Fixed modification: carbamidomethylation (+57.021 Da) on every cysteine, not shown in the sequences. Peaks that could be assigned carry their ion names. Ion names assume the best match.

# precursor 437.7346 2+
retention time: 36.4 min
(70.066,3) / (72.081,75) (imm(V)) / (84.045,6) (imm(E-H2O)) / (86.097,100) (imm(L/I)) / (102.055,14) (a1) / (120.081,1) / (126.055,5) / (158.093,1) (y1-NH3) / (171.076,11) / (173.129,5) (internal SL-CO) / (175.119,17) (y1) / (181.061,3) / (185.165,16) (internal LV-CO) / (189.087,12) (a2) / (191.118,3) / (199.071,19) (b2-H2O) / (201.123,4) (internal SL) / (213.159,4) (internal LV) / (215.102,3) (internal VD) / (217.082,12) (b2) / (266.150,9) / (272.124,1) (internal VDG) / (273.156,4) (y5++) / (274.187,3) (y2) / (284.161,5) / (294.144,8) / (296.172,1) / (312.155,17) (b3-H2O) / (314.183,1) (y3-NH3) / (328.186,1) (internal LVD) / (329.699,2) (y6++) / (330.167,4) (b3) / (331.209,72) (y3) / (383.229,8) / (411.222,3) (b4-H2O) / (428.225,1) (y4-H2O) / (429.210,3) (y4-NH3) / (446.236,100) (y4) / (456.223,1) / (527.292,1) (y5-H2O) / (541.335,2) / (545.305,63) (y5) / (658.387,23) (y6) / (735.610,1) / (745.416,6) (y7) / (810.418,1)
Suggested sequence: ESLVDGVR
Match confidence: very strong, 99%
Elemental formula: C36H63N11O14
Theoretical neutral mass: 873.4556 Da
Share of listed intensity explained: 91%
Observed mass: 873.455 Da
Residues the ladder does not order: none

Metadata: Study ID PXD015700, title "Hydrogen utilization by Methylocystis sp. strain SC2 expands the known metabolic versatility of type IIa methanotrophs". The specimen is from Methylocystis hydrogenophila. Experimental condition: strain: SC2; material: cells. Protein cleavage by trypsin. Run on Q Exactive.